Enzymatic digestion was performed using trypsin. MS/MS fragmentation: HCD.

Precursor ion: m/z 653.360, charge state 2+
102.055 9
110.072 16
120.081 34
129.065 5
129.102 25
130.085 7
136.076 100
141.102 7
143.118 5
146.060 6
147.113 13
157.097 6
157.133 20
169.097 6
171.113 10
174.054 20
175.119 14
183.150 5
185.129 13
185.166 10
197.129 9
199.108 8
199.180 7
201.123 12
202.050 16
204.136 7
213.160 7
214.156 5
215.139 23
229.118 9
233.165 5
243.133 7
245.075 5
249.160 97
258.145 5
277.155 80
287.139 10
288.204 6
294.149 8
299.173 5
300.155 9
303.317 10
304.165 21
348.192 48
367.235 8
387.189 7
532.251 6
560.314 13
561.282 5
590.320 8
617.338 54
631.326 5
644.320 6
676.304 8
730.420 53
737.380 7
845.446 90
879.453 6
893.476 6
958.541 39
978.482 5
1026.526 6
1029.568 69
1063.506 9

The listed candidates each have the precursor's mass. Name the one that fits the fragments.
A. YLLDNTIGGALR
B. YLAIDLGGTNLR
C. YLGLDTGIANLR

Select B (YLAIDLGGTNLR). A count of matched b and y ions gives 4 for A, 9 for B and 4 for C.

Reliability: almost certain, 99%
Interpreted peaks:
136.076  imm. Y
143.118  internal-LG-28
157.133  internal-LA-28
171.113  internal-LG
175.119  y1
185.129  internal-LA
201.123  internal-ID-28
229.118  internal-ID
249.160  a2
277.155  b2
288.204  y2
300.155  internal-AID
348.192  b3
560.314  y5
617.338  y6
730.420  y7
845.446  y8
1029.568  y10